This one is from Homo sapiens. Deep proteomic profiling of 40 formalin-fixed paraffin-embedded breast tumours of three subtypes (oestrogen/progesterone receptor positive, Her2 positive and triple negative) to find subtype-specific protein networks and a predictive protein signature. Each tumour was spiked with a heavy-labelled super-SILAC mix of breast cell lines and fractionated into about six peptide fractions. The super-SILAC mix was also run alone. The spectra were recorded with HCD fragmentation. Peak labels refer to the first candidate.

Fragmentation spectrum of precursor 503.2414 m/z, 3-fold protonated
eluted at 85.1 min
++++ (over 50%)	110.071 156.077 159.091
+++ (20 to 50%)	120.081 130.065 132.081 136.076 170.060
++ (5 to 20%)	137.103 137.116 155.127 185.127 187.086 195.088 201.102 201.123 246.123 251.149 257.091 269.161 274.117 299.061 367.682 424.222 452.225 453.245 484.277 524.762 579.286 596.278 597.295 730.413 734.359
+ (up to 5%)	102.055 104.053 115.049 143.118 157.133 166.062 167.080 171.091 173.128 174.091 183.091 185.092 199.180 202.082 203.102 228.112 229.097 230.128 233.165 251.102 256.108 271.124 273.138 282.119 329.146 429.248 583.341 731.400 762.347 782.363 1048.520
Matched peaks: immonium H (110.071), int(GG) (115.049), y1 (156.077), immonium W (159.091), int(SP-H2O) (167.080), int(SL-CO) (173.128), int(SP) (185.092), int(HG) (195.088), int(SL) (201.123), int(GGS) (202.082), a2 (246.123), y2-H2O (251.149), b2-H2O (256.108), y2 (269.161), b2 (274.117), int(HGS) (282.119), int(GSPS) (329.146), y7++ (367.682), y8++ (424.222), y4 (453.245), y11++ (524.762), y6-H2O (579.286), y6 (597.295), y7 (734.359), y11 (1048.520)
Plausible peptides:
1. WSWGGSLHGSPSIH | almost certain
Chemical formula: C69H94N20O19; Mass error: +1.3 ppm; Cleavages seen: 8 of 13; From protein: Ensconsin (MAP7, Q14244); Residues: 160-173; Taxon: Homo sapiens; Order not shown by the fragments: W1-S2, G4-S6, G9-S10, P11-S12